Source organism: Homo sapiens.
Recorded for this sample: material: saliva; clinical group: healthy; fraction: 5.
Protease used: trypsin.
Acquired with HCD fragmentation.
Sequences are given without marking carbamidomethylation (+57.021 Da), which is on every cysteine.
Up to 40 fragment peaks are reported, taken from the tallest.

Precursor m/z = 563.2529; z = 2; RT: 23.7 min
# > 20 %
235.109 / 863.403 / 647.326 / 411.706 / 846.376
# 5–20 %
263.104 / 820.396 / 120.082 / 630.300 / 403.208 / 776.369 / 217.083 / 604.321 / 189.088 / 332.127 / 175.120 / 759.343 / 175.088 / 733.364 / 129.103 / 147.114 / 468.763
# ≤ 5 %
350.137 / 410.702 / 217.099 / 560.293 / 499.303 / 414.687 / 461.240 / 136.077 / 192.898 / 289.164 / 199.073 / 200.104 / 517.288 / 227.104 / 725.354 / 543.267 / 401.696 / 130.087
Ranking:
- DFSESRN[+0.9840]NR (85%)
- DFSESRNN[+0.9840]R (5%)
- DFSESR[+0.9840]NNR (5%)
PTMs: deamidation on N7 | Intensity explained: 68% | From protein: Heterogeneous nuclear ribonucleoprotein L (HNRNPL, P14866) | Location: 476-484 | Protein's organism: Homo sapiens | Order not fixed by the main ion series: D1-F2, R6-N7
Fragment ions (top candidate): [(235.11, "a2"), (863.40, "y7"), (647.33, "y5"), (846.38, "y7-NH3"), (263.10, "b2"), (120.08, "F immonium"), (630.30, "y5-NH3"), (776.37, "y6"), (217.08, "int SE"), (189.09, "int SE-CO"), (332.13, "b3-H2O"), (175.12, "y1"), (759.34, "y6-NH3"), (350.14, "b3"), (560.29, "y4"), (289.16, "y2"), (199.07, "int SE-H2O"), (543.27, "y4-NH3")]